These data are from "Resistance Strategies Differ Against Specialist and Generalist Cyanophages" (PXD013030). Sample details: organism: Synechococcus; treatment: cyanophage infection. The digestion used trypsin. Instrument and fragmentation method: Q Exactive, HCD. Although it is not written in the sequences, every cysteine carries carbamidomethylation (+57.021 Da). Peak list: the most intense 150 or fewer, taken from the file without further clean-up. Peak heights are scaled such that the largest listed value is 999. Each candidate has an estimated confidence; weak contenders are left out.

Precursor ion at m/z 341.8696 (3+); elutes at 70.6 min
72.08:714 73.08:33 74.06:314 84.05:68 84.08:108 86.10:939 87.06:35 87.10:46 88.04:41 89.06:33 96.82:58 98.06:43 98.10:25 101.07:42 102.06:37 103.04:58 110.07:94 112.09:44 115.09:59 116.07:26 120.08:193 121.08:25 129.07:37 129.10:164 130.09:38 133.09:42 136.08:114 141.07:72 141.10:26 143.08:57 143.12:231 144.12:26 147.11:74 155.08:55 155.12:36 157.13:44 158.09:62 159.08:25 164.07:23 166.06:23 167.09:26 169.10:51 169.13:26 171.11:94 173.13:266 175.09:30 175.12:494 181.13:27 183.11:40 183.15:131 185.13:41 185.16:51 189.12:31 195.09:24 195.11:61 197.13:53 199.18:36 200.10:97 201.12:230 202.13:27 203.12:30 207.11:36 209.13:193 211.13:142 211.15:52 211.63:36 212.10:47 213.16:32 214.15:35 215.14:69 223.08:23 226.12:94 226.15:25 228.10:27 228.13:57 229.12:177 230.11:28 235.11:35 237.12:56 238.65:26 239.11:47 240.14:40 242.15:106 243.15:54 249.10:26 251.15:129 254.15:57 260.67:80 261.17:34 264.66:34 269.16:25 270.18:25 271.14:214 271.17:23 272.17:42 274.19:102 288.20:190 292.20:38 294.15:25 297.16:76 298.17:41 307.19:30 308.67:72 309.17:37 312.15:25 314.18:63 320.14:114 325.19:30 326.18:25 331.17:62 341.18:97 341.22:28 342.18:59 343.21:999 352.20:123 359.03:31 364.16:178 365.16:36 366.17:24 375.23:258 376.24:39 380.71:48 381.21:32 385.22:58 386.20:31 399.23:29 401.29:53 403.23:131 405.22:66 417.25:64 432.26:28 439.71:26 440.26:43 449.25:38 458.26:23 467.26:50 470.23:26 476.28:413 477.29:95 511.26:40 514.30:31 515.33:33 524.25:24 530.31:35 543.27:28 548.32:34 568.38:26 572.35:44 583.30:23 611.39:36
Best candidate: LHTPVTSLR, probability 0.99
Modifications: none | Chemical formula: C45H78N14O13 | Error: -0.3 ppm | Intensity explained: 33% | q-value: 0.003 | Order not shown by the fragments: L1-H2
Annotated peaks: 175.12 is y1; 288.20 is y2; 375.23 is y3; 476.28 is y4; 238.65 is y4^2; 251.15 is b2; 352.20 is b3; 449.25 is b4; 548.32 is b5; 158.09 is y1-NH3; 271.17 is y2-NH3; 530.31 is b5-H2O; 298.17 is TPV internal; 72.08 is imm(V); 74.06 is imm(T); 86.10 is imm(L/I); 110.07 is imm(H); 112.09 is imm(R-NH3); 73.08 is imm(V)+i; 87.10 is imm(L/I)+i; 376.24 is y3+i; 477.29 is y4+i